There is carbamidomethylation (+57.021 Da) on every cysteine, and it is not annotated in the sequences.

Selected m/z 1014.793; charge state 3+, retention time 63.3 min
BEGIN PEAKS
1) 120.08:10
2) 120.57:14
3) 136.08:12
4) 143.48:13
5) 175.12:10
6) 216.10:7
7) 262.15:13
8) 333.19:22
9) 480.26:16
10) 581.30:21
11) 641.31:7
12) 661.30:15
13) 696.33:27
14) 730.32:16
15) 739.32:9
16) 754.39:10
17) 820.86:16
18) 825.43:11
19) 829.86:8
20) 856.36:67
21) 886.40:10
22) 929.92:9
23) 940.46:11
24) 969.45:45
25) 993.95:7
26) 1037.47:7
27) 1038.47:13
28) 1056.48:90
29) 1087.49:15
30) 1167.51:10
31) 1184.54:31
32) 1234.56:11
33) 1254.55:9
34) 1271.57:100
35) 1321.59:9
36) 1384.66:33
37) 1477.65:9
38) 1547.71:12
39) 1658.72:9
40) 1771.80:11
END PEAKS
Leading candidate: MSTLHALADM[Oxidation]FSSSYLSQSLCDTFASR, 0.99
Modified residues: oxidation on M10
Molecular formula: C129H200N34O45S3
Intensity explained: 95%
Bonds covered: 20 of 26
From protein: Condensin complex subunit 1 (dpy-28, Q9U2M1)
Taxon: Caenorhabditis elegans
Labelled peaks:
BEGIN PEAKS
1) 120.08:10 imm F
2) 120.57:14 ?
3) 136.08:12 imm Y
4) 143.48:13 ?
5) 175.12:10 y1
6) 216.10:7 SQ internal
7) 262.15:13 y2
8) 333.19:22 y3
9) 480.26:16 y4
10) 581.30:21 y5
11) 641.31:7 b6
12) 661.30:15 b12 2+
13) 696.33:27 y6
14) 730.32:16 ?
15) 739.32:9 b14-H2O 2+
16) 754.39:10 b7
17) 820.86:16 b15-H2O 2+
18) 825.43:11 b8
19) 829.86:8 b15 2+
20) 856.36:67 y7
21) 886.40:10 b16 2+
22) 929.92:9 b17 2+
23) 940.46:11 b9
24) 969.45:45 y8
25) 993.95:7 b18 2+
26) 1037.47:7 b19 2+
27) 1038.47:13 y9-H2O
28) 1056.48:90 y9
29) 1087.49:15 b10
30) 1167.51:10 y10-NH3
31) 1184.54:31 y10
32) 1234.56:11 b11
33) 1254.55:9 y11-NH3
34) 1271.57:100 y11
35) 1321.59:9 b12
36) 1384.66:33 y12
37) 1477.65:9 b14-H2O
38) 1547.71:12 y13
39) 1658.72:9 b15
40) 1771.80:11 b16
END PEAKS

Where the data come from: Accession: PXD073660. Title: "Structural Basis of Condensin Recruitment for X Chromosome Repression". Taxon: Caenorhabditis elegans. Experimental condition: treatment: BS3 cross-linking; dose: 0.5 mM BS3; extract: in-gel trypsin digest of cross-linked bands. Enzymatic digestion was performed using trypsin. Instrument used: Orbitrap Ascend.